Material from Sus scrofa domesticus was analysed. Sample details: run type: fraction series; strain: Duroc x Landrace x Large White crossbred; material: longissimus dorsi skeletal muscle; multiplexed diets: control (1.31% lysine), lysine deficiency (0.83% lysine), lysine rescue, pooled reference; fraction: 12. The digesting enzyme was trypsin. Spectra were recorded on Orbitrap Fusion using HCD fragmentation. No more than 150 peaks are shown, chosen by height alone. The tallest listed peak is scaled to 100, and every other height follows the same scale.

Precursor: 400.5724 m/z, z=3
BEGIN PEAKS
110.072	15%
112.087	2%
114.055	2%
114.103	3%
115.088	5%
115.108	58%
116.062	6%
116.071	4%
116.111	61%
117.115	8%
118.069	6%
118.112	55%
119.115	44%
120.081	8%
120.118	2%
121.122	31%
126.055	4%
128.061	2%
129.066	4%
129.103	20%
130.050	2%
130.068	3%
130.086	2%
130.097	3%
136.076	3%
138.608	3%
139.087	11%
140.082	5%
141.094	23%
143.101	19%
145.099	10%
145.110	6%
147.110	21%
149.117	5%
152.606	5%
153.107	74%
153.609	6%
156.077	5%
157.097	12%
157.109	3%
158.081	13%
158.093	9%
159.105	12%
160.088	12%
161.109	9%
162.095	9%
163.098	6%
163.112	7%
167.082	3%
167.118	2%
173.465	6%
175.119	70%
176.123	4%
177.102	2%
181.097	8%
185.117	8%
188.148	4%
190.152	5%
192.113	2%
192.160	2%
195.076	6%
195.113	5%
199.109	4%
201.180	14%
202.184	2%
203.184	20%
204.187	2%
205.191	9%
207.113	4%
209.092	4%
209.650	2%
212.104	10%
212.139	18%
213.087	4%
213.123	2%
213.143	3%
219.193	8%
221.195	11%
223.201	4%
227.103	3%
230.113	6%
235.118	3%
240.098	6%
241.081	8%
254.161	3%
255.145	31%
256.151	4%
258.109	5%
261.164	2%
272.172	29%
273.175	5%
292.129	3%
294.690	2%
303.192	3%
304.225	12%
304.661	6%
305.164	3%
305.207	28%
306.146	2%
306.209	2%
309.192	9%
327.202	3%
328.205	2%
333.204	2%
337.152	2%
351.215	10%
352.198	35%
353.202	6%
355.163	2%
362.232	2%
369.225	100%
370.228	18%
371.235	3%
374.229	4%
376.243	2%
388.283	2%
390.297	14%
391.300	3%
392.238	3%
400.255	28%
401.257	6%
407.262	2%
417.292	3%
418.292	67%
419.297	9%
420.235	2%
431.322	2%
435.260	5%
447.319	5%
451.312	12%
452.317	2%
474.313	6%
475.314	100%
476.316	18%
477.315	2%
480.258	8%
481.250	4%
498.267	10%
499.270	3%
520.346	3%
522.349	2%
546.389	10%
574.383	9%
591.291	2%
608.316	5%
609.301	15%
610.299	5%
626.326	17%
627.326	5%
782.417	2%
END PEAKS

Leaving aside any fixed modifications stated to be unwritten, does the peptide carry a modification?
Yes. What should be reported: an iTRAQ 8-plex tag on the N-terminus.

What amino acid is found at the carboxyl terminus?
Arginine, R.

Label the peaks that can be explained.
175.119 (y1), 272.172 (y2), 369.225 (y3), 185.117 (y3++), 498.267 (y4), 626.326 (y5), 782.417 (y7), 475.314 (b2), 574.383 (b3), 157.109 (y1-H2O), 158.093 (y1-NH3), 254.161 (y2-H2O), 255.145 (y2-NH3), 351.215 (y3-H2O), 352.198 (y3-NH3), 480.258 (y4-H2O), 608.316 (y5-H2O), 609.301 (y5-NH3), 304.661 (y5-H2O++), 447.319 (a2), 546.389 (a3), 129.103 (internal GV-CO), 157.097 (internal GV), 167.118 (internal PP-CO), 195.113 (internal PP), 199.109 (internal EP-CO), 209.092 (internal EP-H2O), 227.103 (internal EP), 230.113 (internal QE-CO), 240.098 (internal QE-H2O), 258.109 (internal QE), 337.152 (internal QEP-H2O), 355.163 (internal QEP), 112.087 (imm. R-NH3), 114.103 (reporter ion), 115.108 (reporter ion), 116.111 (reporter ion), 117.115 (reporter ion), 118.112 (reporter ion), 119.115 (reporter ion), 120.118 (reporter ion), 121.122 (reporter ion), 176.123 (y1 isotope), 256.151 (y2-NH3 isotope), 273.175 (y2 isotope), 305.164 (y5-H2O++ isotope), 353.202 (y3-NH3 isotope), 370.228 (y3 isotope), 371.235 (y3 2nd isotope), 476.316 (b2 isotope), 477.315 (b2 2nd isotope), 499.270 (y4 isotope), 610.299 (y5-NH3 isotope), 627.326 (y5 isotope)

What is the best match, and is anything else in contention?
[iTRAQ8plex]-LGVQEPPR
Reliability: 99%
Next best: none in contention